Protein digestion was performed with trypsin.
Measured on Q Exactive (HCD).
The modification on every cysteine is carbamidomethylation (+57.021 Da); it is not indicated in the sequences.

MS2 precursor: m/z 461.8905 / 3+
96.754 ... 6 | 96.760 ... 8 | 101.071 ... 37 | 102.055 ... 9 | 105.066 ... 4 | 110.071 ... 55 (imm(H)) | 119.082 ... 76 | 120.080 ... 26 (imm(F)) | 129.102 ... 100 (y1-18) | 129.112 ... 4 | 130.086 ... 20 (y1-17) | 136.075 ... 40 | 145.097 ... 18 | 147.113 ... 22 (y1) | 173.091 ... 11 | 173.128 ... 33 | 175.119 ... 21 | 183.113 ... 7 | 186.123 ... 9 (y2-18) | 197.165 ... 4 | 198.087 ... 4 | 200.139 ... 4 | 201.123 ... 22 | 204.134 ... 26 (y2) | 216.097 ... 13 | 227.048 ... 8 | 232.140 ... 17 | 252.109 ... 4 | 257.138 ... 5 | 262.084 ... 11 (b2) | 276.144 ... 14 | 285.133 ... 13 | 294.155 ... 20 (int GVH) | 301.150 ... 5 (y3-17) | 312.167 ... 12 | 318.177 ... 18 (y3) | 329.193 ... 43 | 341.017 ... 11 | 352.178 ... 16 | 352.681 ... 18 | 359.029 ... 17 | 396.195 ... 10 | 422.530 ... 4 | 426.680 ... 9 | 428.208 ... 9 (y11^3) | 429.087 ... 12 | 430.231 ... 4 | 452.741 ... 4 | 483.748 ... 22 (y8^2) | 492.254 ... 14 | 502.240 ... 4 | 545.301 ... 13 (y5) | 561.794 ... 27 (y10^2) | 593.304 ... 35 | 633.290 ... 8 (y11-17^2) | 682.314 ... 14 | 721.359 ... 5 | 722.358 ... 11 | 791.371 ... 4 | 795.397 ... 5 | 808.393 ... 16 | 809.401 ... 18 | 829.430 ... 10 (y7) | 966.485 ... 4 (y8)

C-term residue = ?
Lysine (K)

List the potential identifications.
TCGVHFHNINGK
ID confidence: very strong
Lower-ranked matches: none found
Likely interfering peptide: ISQTYPGR/2 at m/z 461.24, with y1 175.119, b2 201.123, y2 232.140, y3 329.193, b4 430.231, y4 492.254, y5 593.304, y6 721.359, y7 808.393